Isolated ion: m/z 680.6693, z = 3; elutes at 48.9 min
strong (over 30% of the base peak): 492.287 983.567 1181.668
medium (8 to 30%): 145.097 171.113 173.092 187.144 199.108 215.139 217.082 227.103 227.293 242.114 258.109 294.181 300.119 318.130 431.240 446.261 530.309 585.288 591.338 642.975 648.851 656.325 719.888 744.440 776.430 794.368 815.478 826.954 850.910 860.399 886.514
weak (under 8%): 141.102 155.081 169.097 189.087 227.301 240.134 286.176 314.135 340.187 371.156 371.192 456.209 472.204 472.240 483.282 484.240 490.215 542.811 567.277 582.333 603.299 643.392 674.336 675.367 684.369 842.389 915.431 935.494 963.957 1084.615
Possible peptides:
1. IPEISIQDM[+15.9949]TAQVTSPSGK plus a sodium ion in place of a proton (+21.982 Da), site not determined | very low
Observed mass: 2038.986 Da
Fragment assignments:
ion	m/z
b3	340.19
y4-NH3	371.19
y18³⁺	642.98
y7	675.37
y15²⁺	794.37
y16-NH3²⁺	842.39
y16²⁺	850.91
y17²⁺	915.43
y18²⁺	963.96

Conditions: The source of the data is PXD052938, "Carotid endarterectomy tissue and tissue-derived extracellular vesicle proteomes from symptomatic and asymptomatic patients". Sample: Homo sapiens. The digestion used trypsin. The measurements used Orbitrap Exploris 480 as the mass spectrometer and HCD for fragmentation.